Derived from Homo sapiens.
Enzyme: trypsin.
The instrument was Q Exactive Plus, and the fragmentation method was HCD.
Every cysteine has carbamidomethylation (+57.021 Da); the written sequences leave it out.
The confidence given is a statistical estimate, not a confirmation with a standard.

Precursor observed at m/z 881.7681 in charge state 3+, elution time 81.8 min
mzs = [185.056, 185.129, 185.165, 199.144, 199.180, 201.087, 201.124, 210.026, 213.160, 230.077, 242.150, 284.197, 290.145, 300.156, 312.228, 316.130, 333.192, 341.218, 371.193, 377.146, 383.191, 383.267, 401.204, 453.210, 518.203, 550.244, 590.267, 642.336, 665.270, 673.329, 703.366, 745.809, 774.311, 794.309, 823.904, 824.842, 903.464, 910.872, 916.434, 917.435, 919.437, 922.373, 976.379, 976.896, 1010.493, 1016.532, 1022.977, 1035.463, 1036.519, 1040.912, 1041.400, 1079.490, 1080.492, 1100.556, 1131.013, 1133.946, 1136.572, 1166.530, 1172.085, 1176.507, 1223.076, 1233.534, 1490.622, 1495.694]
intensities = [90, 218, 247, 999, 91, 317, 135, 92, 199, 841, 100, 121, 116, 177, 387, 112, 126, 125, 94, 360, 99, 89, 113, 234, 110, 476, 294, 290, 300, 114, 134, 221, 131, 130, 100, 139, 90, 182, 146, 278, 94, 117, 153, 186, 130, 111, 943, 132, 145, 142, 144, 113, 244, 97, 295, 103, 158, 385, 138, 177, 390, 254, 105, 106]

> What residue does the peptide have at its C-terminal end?
K, that is, lysine.

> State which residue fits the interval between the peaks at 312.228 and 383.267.
The distance between the peaks is 71.039, which fits the residue mass of alanine (A), 71.037.

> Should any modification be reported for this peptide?
Yes, the peptide has deamidation on N20.

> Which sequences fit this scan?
{"VVLATDPDADRLAAAELQEN[+0.9840]GCWK": "99%"}

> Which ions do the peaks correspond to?
b2 = 199.144, internal VLA = 284.197, b3 = 312.228, y2 = 333.192, internal ELQ = 371.193, b4 = 383.267, internal LATD = 401.204, y4 = 550.244, y5 = 665.270, y6 = 794.309, y14^2 = 823.904, y7 = 922.373, y18^2 = 1022.977, y8 = 1035.463, y19^2 = 1080.492, y20^2 = 1131.013, b11-NH3 = 1136.572, y21^2 = 1166.530, y22^2 = 1223.076

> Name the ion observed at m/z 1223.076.
Ion: y22^2. m/z: 1223.076. Corresponds to the last 22 residues (LATDPDADRLAAAELQENGCWK), charge 2+.

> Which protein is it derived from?
Glucose 1,6-bisphosphate synthase (PGM2L1, Q6PCE3), residues 327 to 350.

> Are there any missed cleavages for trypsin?
1, on the C-terminal side of R11.